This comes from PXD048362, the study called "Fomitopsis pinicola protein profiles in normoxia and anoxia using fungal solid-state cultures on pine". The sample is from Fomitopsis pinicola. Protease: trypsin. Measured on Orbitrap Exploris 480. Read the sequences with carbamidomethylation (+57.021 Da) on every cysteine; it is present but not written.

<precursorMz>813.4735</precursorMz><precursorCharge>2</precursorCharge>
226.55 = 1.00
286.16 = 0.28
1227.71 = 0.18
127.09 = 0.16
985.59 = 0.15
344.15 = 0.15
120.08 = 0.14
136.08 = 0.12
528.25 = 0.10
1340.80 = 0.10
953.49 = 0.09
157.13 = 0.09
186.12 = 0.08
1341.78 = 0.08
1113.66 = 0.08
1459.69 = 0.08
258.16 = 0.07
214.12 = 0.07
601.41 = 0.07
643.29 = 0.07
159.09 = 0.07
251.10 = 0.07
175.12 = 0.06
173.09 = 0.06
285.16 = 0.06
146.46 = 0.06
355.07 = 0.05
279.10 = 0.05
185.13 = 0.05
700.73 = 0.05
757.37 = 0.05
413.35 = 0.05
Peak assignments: 175.12 = y1; 601.41 = y5; 985.59 = y9; 1113.66 = y10; 1227.71 = y11; 1340.80 = y12; 286.16 = b2; 258.16 = a2; 159.09 = Imm-W
Putative IDs: {"VWINQGDIVLLSLR": 0.90}
Modifications: none | Molecular formula: C75H124N20O20 | Monoisotopic mass: 1624.9301 Da | Matched intensity: 28% | Cleavages seen: 6 of 13 | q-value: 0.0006 | Precursor neutral mass: 1624.932 Da